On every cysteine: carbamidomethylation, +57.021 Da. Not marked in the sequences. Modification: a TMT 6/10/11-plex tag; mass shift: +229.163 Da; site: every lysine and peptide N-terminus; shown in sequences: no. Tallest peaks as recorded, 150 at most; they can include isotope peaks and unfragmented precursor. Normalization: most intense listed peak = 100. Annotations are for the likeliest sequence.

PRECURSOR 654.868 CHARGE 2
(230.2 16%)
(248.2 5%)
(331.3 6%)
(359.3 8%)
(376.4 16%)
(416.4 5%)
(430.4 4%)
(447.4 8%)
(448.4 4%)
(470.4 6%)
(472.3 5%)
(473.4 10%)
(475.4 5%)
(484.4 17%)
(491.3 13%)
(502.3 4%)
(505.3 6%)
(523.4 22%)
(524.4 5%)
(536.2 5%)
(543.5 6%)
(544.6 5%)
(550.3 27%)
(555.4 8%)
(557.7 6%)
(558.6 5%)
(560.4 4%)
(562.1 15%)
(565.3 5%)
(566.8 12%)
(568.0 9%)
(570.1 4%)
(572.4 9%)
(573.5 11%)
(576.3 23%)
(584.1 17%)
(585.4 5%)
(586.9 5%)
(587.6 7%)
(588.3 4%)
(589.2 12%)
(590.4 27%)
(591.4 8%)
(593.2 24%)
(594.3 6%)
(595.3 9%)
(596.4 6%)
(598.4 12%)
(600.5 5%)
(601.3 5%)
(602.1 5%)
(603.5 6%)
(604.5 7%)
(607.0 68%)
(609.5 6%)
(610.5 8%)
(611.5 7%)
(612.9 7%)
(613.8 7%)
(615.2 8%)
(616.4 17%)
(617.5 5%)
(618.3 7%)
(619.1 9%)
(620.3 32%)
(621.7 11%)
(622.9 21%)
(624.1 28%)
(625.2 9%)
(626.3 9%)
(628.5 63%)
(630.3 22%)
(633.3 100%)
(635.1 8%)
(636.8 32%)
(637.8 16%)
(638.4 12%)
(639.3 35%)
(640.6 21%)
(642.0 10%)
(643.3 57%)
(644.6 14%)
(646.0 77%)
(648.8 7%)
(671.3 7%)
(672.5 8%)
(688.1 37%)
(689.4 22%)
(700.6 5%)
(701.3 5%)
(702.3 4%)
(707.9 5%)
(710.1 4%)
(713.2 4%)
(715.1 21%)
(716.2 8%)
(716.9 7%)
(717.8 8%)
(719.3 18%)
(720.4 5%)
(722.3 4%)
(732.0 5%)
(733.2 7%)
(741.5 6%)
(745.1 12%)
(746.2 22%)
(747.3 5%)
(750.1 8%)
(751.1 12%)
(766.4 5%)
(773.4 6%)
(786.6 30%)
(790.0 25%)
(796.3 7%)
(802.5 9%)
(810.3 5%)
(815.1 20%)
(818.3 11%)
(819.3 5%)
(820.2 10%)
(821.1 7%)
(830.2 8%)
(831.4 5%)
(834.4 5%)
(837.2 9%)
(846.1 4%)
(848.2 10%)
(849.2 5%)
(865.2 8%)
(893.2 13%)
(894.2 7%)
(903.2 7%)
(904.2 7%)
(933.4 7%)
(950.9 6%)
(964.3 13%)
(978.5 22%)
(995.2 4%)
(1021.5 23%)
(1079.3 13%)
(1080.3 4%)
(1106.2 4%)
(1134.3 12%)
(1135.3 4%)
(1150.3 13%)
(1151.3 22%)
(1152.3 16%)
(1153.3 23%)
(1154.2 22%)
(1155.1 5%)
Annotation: b1 at 331.3; b2 at 491.3; b3 at 590.4; b3 isotope at 591.4; y6 at 620.3; parent-H2O^2+ at 646.0; b4-H2O at 671.3; b4 at 689.4; y7 at 719.3; y7 isotope at 720.4; y9 at 978.5; b8 at 1021.5
Peptide call: TCVVGFAGLR, high
Mods: only the fixed ones; Formula: C55[13C]4H98N15[15N]O15S; Calculated monoisotopic mass: 1307.7223 Da; Share of listed intensity explained: 14%; Bonds covered: 5 of 9; Residues the ladder does not order: G5-G8, L9-R10

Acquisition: Sample organism: Homo sapiens. Sample conditions: run type: fraction series; material: hiPSC-derived pancreatic endocrine cells and adult pancreatic islets (mixed in TMT pool); extract: basic pH reversed-phase peptide fraction. The protease used was trypsin. Instrument and fragmentation method: Orbitrap Fusion, CID. Fragments were measured at unit resolution, so match them within 0.5 m/z.